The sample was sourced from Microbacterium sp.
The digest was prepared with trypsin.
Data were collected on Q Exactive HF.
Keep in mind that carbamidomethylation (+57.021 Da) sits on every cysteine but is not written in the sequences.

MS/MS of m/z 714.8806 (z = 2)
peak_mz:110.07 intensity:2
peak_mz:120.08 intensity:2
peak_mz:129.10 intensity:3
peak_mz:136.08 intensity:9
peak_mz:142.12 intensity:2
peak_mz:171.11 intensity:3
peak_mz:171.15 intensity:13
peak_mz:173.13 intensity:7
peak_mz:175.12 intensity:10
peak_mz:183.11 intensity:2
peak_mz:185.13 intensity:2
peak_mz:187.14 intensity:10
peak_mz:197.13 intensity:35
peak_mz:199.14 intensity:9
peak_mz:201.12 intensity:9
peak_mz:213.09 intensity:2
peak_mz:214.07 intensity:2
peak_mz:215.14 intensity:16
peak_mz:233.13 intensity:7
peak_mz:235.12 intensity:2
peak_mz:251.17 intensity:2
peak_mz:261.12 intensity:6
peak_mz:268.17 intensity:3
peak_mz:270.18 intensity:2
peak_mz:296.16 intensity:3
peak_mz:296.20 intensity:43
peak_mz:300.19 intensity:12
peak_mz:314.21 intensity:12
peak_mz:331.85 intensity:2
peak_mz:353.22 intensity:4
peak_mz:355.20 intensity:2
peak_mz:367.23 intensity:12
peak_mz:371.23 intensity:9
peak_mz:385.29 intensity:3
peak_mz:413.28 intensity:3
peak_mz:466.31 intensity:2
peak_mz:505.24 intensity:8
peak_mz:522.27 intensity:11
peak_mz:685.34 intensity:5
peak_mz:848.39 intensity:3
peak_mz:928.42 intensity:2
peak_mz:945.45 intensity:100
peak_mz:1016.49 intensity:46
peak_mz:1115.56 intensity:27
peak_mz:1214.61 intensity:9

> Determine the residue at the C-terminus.
R, that is, arginine.

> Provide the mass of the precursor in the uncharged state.
1427.747 Da, which is the difference m/z − 1.00728 multiplied by 2.

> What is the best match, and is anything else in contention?
#1 ITVVAPYYPYSR	very high

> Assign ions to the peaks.
| m/z | ion |
|---|---|
| 945.45 | y7 |
| 1016.49 | y8 |
| 296.20 | b3-H2O |
| 197.13 | b2-H2O |
| 1115.56 | y9 |
| 215.14 | b2 |
| 171.15 | internal VV-CO |
| 314.21 | b3 |
| 367.23 | internal VVAP |
| 300.19 | internal TVV |
| 522.27 | y4 |
| 175.12 | y1 |
| 187.14 | a2 |
| 371.23 | internal TVVA |
| 201.12 | internal TV |
| 136.08 | immonium Y |
| 199.14 | internal VV |
| 1214.61 | y10 |
| 505.24 | y4-NH3 |
| 173.13 | internal TV-CO |
| 233.13 | internal PY-CO |
| 261.12 | internal PY |
| 848.39 | y6 |
| 171.11 | internal VA |
| 413.28 | b4 |
| 268.17 | internal VAP |
| 928.42 | y7-NH3 |
| 183.11 | internal TV-H2O |
| 270.18 | internal VVA |
| 466.31 | b5-H2O |